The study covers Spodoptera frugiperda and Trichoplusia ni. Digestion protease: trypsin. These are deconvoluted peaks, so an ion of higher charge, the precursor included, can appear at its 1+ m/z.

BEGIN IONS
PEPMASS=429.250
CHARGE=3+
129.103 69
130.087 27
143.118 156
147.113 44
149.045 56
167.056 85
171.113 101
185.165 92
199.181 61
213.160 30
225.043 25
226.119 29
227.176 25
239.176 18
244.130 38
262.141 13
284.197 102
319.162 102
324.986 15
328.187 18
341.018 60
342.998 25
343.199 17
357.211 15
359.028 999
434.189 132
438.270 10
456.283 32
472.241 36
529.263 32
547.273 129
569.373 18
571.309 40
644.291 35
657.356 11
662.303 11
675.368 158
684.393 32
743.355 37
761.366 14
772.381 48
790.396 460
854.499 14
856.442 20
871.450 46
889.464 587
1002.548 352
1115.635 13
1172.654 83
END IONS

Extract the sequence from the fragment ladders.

The uncharged mass of the precursor at m/z 429.250 (3+) is 1284.728 Da.

In the y series, reading runs from the C-terminus and begins at water plus a proton (19.018):
y1 147.113: +128.095 = K
y2 262.141: +115.028 = D
y3 319.162: +57.021 = G
y4 434.189: +115.027 = D
y5 547.273: +113.084 = L/I
y6 675.368: +128.095 = K
y7 790.396: +115.028 = D
y8 889.464: +99.068 = V
y9 1002.548: +113.084 = L/I
y10 1115.635: +113.087 = L/I
y11 1172.654: +57.019 = G
The gap from the last y ion to the whole peptide (MH+) is 113.08, which corresponds to L/I

Here is the b series, read from the N-terminus and starting from a proton (1.007):
b2 171.113: +170.106 = a gap that fits A + V, or G + L/I (order open)
b3 284.197: +113.084 = L/I

Result: LGIIVDKIDGDK, 1284.729 Da (calculated). Caveat: nothing in these steps tells L from I.

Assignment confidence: 99%
Peak labels: 129.103 is y1-H2O | 130.087 is y1-NH3 | 143.118 is a2 | 147.113 is y1 | 171.113 is b2 | 185.165 is int. IV-CO | 199.181 is int. II-CO | 213.160 is int. IV | 227.176 is int. II | 244.130 is y2-H2O | 262.141 is y2 | 284.197 is b3 | 319.162 is y3 | 328.187 is int. IVD | 343.199 is int. VDK | 357.211 is int. DKI | 434.189 is y4 | 456.283 is int. IVDK | 472.241 is int. DKID | 529.263 is y5-H2O | 547.273 is y5 | 657.356 is y6-H2O | 675.368 is y6 | 772.381 is y7-H2O | 790.396 is y7 | 871.450 is y8-H2O | 889.464 is y8 | 1002.548 is y9 | 1115.635 is y10 | 1172.654 is y11